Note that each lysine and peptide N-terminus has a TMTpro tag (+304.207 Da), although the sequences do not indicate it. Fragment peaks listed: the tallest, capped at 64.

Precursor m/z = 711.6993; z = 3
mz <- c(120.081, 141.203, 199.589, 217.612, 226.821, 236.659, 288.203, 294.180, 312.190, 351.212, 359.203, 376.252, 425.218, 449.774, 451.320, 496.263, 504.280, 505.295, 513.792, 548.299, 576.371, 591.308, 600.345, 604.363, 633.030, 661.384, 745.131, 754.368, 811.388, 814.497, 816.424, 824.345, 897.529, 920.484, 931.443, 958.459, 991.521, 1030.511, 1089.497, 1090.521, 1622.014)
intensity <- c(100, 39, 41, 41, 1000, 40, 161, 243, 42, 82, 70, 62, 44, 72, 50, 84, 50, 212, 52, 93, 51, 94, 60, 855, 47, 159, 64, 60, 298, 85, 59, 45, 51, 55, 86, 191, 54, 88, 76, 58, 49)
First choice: AEVPLTEMFGYSTDLR (0.99)
Modifications: only the fixed ones
Molecular formula: C89[13C]7H150N20[15N]2O30S
Precursor error: -1.1 ppm
Intensity explained: 51%
Backbone bonds with an ion: 11 of 15
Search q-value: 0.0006
Protein: Elongation factor G 2 (fusA2, Q6MP77)
Location: 647-662
Taxon: Bdellovibrio bacteriovorus
Termini: one end was not made by the enzyme
Residues whose order the peaks leave open: P4-L5, T6-E7, T13-D14, L15-R16
Assigned peaks:
m/z 120.081: immonium F
m/z 288.203: y2
m/z 294.180: internal PLT-H2O
m/z 312.190: internal PLT
m/z 376.252: b1
m/z 504.280: y4
m/z 505.295: b2
m/z 576.371: a3
m/z 591.308: y5
m/z 604.363: b3
m/z 754.368: y6
m/z 811.388: y7
m/z 814.497: b5
m/z 897.529: b6-H2O
m/z 958.459: y8
m/z 1089.497: y9

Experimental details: The digest was prepared with trypsin. The instrument in this experiment was Orbitrap Fusion Lumos.